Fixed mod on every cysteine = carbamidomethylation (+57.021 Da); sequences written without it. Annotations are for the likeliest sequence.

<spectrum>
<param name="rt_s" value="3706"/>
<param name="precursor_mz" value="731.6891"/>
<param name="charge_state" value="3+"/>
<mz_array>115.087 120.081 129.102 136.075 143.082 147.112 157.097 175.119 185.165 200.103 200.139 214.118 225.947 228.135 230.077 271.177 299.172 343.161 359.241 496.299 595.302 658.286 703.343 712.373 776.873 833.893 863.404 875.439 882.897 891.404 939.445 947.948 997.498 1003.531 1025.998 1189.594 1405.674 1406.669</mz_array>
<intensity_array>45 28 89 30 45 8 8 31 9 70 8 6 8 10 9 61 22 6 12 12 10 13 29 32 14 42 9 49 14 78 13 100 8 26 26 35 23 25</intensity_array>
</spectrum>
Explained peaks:
y1 +R: 175.119
y3 +AL: 359.241
y4 +H: 496.299
y6 +SE: 712.373
y8 +KY: 1003.531
y10 +GE: 1189.594
y10++: 595.302
y12 +SE: 1405.674
y12++: 703.343
y13++ +F: 776.873
y14++ +N: 833.893
y15++ +D: 891.404
y16++ +L: 947.948
y17++ +V: 997.498
y18++ +G: 1025.998
b2 +AA: 143.082
b3 +G: 200.103
b4 +V: 299.172
y2-NH3: 271.177
y15-NH3++: 882.897
y16-NH3++: 939.445
a2: 115.087
int. GV-CO: 129.102
int. GV: 157.097
int. AGV: 228.135
int. DN: 230.077
int. LDN: 343.161
F immonium: 120.081
Y immonium: 136.075
y12 iso1: 1406.669
What it could be: {"AAGVLDNFSEGEKYSEHALR": "99%"}
Theoretical neutral mass: 2192.0498 Da
Precursor error: -2.0 ppm
Share of listed intensity explained: 90%
Backbone bonds with an ion: 13 of 19
Protein match: B12D protein (LOC101265497, A0A3Q7F9Y0)
Organism: Solanum lycopersicum
Measured neutral mass: 2192.045 Da
Residues the ladder does not order: S9-E10, G11-E12, K13-Y14, S15-E16, A18-L19

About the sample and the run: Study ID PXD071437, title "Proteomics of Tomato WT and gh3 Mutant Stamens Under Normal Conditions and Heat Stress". Sample species: Solanum lycopersicum. Conditions of this sample: strain: Micro-Tom; material: stamens from 10 mm floral buds. The enzyme used for digestion was trypsin. What were the spectra measured on? Q Exactive.